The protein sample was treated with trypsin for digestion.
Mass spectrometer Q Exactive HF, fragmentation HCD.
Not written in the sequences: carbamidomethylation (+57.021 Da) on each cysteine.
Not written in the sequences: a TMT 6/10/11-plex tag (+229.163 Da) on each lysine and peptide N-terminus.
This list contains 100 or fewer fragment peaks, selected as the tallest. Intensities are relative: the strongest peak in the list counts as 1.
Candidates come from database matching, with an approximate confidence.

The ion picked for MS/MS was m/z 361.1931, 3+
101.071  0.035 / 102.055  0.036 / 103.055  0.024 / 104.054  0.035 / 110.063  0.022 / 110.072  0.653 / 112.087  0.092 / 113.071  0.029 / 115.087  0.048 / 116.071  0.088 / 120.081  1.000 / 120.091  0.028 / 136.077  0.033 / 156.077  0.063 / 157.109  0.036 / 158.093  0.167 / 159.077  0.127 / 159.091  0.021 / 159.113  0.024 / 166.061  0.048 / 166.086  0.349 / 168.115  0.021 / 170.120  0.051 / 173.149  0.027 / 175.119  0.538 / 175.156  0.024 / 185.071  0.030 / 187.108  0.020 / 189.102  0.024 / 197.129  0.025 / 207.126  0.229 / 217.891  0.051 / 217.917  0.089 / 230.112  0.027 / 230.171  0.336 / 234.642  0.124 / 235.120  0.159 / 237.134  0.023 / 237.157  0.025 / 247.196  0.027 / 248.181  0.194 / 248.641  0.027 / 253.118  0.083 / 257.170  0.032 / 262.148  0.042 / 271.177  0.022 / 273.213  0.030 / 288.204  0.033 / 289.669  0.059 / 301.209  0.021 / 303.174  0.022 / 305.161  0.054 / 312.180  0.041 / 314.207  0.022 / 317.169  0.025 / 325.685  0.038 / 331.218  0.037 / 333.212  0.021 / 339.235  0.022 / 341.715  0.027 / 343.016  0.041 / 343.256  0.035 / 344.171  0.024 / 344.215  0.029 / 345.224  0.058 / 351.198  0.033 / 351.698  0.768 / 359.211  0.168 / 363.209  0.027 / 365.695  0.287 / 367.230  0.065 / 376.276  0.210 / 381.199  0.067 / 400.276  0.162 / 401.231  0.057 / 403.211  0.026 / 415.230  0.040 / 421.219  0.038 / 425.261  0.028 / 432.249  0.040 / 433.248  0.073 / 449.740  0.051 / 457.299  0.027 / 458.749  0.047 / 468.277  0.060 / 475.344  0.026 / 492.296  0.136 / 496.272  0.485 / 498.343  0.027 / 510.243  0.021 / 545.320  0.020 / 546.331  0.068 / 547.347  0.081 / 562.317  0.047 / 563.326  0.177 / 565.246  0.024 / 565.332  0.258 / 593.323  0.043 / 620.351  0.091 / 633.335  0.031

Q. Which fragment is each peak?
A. 166.086 -> y1 +F, 253.118 -> y2 +S, 359.211 -> b1 +E, 496.272 -> b2 +H, 248.641 -> b2++, 593.323 -> b3 +P, 365.695 -> b4++ +H, 415.230 -> b5++ +V, 458.749 -> b6++ +S, 449.740 -> b6-H2O++, 331.218 -> a1, 468.277 -> a2, 565.332 -> a3, 421.219 -> int. PHVS, 102.055 -> imm E, 110.072 -> imm H, 120.081 -> imm F, 230.171 -> tag ion

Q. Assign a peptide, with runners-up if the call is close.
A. EHPHVSF - 95%

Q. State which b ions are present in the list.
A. b1, b2, b3, b4, b5 and b6.

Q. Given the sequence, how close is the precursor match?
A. Theory gives m/z 361.1925; the error is then +1.8 ppm.

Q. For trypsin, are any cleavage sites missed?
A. No.